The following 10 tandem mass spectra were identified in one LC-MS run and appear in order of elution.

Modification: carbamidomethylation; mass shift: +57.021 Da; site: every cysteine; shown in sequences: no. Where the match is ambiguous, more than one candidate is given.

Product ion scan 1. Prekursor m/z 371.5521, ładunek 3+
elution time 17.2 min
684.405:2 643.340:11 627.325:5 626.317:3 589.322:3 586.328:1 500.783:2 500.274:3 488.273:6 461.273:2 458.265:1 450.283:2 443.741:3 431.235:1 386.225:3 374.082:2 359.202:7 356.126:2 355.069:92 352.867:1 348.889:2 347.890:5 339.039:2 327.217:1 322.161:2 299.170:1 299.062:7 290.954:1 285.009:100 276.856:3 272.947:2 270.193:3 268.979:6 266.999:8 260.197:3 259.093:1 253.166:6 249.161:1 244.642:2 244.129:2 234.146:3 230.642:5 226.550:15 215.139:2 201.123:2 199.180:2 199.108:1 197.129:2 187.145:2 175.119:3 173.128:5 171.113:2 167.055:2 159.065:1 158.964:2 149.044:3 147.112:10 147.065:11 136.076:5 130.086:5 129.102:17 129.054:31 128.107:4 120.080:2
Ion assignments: 175.119 -> y1 +R; 359.202 -> y3 +PS; 458.265 -> y4 +V; 586.328 -> y5 +Q; 643.340 -> y6 +G; 386.225 -> y7^2 +K; 443.741 -> y8^2 +D; 500.274 -> y9^2 +L; 626.317 -> y6-NH3; 199.180 -> a2
Shortlist:
1. ILDKGQVPSR	90%

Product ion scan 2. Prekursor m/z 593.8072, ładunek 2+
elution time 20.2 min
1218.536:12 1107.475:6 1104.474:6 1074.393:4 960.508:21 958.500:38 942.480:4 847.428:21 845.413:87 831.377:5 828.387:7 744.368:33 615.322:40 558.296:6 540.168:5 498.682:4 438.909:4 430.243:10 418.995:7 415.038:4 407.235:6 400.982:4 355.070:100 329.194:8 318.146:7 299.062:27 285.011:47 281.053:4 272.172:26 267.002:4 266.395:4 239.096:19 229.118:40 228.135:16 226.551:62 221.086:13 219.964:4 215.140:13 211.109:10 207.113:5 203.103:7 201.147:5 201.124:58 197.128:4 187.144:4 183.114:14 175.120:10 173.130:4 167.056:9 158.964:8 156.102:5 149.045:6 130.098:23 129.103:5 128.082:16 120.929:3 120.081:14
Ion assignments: 175.120 -> y1 +R; 272.172 -> y2 +P; 329.194 -> y3 +G; 430.243 -> y4 +T; 558.296 -> y5 +Q; 615.322 -> y6 +G; 744.368 -> y7 +E; 845.413 -> y8 +T; 958.500 -> y9 +I; 229.118 -> b2 +EV; 828.387 -> y8-NH3; 211.109 -> b2-H2O; 201.124 -> a2
Shortlist:
1. EVITEGQTGPR	99%

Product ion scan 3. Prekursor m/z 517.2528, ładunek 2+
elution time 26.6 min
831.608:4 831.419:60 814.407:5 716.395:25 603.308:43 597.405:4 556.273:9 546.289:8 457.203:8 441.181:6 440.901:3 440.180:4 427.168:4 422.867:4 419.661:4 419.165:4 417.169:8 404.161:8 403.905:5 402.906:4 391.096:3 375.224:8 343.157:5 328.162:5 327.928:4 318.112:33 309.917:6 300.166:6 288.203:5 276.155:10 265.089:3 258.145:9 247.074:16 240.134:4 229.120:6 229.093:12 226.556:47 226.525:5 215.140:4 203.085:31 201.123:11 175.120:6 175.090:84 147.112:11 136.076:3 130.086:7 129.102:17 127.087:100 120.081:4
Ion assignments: 147.112 -> y1 +K; 276.155 -> y2 +E; 375.224 -> y3 +V; 546.289 -> y5 +GN; 603.308 -> y6 +G; 716.395 -> y7 +L; 831.419 -> y8 +D; 203.085 -> b2 +AM; 318.112 -> b3 +D; 129.102 -> y1-H2O; 130.086 -> y1-NH3; 258.145 -> y2-H2O; 175.090 -> a2; 201.123 -> internal-DL-CO; 229.093 -> internal-GGN; 229.120 -> internal-DL; 247.074 -> internal-MD; 328.162 -> internal-GGNV
Shortlist:
1. AMDLGGNVEK	99%

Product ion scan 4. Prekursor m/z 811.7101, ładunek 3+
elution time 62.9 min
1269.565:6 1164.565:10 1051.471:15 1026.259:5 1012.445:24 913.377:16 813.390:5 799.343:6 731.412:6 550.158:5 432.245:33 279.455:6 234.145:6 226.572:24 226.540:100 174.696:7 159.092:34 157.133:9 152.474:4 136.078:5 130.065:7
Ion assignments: 234.145 -> y2 +SK; 432.245 -> y4 +PT; 1051.471 -> y10; 1164.565 -> y11 +L; 799.343 -> b7; 913.377 -> b8 +N; 1012.445 -> b9 +V; 1269.565 -> b11 +WA; 159.092 -> y3-H2O^2; 136.078 -> imm(Y)
Shortlist:
1. HTNPEYGNVWALGDCSSLPTSK	90%

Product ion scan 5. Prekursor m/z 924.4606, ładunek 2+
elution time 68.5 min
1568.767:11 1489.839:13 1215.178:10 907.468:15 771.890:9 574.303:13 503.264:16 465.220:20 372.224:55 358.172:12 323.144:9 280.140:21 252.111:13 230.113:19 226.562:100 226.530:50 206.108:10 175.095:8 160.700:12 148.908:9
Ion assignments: 372.224 -> y4; 503.264 -> y5 +M; 574.303 -> y6 +A; 907.468 -> y9 +YGL; 1568.767 -> y15; 280.140 -> b3 +AAH; 465.220 -> b5 +NA; 323.144 -> internal-AHN
Shortlist:
1. AAHNAFETVYGLAMPGAK	90%

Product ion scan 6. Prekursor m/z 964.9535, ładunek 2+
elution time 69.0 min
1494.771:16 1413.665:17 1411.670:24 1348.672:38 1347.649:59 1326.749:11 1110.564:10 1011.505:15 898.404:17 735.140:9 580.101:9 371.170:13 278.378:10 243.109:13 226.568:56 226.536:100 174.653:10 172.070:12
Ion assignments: 898.404 -> y7; 1011.505 -> y8 +I; 1110.564 -> y9 +V; 1411.670 -> y12 +PGM(ox); 172.070 -> b2 +GN; 243.109 -> b3 +A; 371.170 -> b4 +Q
Shortlist:
1. GNAQFPGM(ox)VITYAQMER	90%

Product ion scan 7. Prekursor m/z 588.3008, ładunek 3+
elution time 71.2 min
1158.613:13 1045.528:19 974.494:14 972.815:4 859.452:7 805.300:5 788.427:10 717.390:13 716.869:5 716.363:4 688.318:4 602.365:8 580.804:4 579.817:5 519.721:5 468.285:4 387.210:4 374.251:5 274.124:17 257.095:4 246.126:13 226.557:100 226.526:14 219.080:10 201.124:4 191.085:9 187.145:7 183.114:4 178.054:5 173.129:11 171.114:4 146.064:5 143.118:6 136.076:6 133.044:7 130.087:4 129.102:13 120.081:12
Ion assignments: 374.251 -> y3 +RAK; 602.365 -> y5 +ID; 717.390 -> y6 +D; 788.427 -> y7 +A; 974.494 -> y9 +DA; 1045.528 -> y10 +A; 1158.613 -> y11 +L; 579.817 -> y11^2; 716.363 -> y13^2 +CI; 219.080 -> b2 +MS; 129.102 -> y1-H2O; 130.087 -> y1-NH3; 201.124 -> y2-NH3; 191.085 -> a2; 387.210 -> internal-ICI; 133.044 -> imm(C(cam)); 716.869 -> y13^2 M+1
Shortlist:
1. MSICILADAADIDRAK	99%

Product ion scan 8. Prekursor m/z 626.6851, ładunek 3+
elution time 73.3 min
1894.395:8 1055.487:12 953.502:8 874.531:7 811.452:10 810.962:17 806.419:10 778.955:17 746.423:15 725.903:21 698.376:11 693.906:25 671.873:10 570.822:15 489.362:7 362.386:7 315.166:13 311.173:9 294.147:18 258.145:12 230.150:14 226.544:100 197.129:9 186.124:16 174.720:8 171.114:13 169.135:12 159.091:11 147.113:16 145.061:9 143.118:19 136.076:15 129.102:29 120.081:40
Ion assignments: 147.113 -> y1 +K; 294.147 -> y2 +M(ox); 746.423 -> y6; 725.903 -> y13^2; 810.962 -> y15^2 +GI; 145.061 -> b2 +SG; 258.145 -> b3 +I; 315.166 -> b4 +G; 129.102 -> y1-H2O; 693.906 -> y13-CH4SO^2; 778.955 -> y15-CH4SO^2; 230.150 -> a3; 120.081 -> imm(F)
Shortlist:
1. SGIGITGLGTFKPELIM(ox)K	90%

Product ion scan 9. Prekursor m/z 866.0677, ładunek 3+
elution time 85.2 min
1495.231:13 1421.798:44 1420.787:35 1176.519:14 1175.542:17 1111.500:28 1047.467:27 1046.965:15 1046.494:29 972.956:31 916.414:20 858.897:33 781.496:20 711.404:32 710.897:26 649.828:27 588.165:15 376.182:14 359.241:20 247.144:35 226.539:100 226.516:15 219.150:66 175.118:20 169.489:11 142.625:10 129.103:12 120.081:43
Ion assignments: 175.118 -> y1 +R; 359.241 -> y3 +IA; 649.828 -> y10^2; 858.897 -> y14^2; 916.414 -> y15^2 +D; 972.956 -> y16^2 +L; 1046.494 -> y17^2 +F; 1175.542 -> y19^2 +EE; 247.144 -> b2 +VF; 376.182 -> b3 +E; 219.150 -> a2; 120.081 -> imm(F)
Shortlist:
1. VFEEFLDSESDLYNYRDDIAR	90%

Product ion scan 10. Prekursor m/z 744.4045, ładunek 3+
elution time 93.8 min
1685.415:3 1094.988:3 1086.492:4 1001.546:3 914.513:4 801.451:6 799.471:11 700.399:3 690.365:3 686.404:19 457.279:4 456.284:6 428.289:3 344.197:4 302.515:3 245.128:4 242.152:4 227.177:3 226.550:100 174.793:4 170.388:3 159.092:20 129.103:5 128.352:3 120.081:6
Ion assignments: 686.404 -> y6; 914.513 -> y8 +LD; 1001.546 -> y9 +S; 456.284 -> b4; 700.399 -> b6 +PF; 799.471 -> b7 +V; 129.103 -> y1-H2O; 344.197 -> internal-PFV; 457.279 -> internal-IPFV; 120.081 -> imm(F); 159.092 -> imm(W)
Shortlist:
1. KVDIPFVWGSTSLDPSILEK	90%

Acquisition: Biological source: Fomitopsis pinicola. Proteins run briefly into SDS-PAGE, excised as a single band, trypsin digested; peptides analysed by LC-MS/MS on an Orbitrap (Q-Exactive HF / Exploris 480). Proteins were cut into peptides with trypsin. MS/MS acquired on Orbitrap Exploris 480.